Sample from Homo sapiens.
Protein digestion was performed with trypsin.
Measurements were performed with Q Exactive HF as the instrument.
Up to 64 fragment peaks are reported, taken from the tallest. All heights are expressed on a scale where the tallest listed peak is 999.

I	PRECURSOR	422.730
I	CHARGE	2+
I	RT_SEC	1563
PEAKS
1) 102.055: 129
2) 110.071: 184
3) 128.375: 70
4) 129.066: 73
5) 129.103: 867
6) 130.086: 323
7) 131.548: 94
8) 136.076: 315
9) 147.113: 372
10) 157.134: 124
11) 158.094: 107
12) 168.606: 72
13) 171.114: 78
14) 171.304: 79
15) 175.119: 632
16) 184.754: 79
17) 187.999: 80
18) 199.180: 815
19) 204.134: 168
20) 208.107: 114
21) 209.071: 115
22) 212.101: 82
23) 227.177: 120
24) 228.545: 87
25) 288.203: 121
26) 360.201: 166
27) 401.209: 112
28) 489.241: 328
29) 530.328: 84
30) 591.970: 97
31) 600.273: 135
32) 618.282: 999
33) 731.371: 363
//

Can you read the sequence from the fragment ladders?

Precursor m/z 422.730, charge 2+, neutral mass 843.445 Da.

y series, reading in from the C-terminus, initial value water plus a proton (19.018):
y1 175.119: +156.101 = R
y3 360.201: +185.082 = a gap consistent with A + N, or G + Q
y4 489.241: +129.040 = E
y5 618.282: +129.041 = E
y6 731.371: +113.089 = L/I
Last y ion to MH+: 113.08 = L/I

So far the sequence reads LLEE[185.082]R, with masses in place of the unread parts. L stands for leucine or isoleucine, which have the same mass.

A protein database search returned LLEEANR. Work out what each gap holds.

- AN: calculated 185.080, observed 185.082
The whole peptide comes to 843.445 Da, against 843.445 measured.

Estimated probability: 98%
What each peak is: 175.119 = y1 | 360.201 = y3 | 489.241 = y4 | 618.282 = y5 | 731.371 = y6 | 227.177 = b2 | 158.094 = y1-NH3 | 600.273 = y5-H2O | 199.180 = a2 | 102.055 = imm E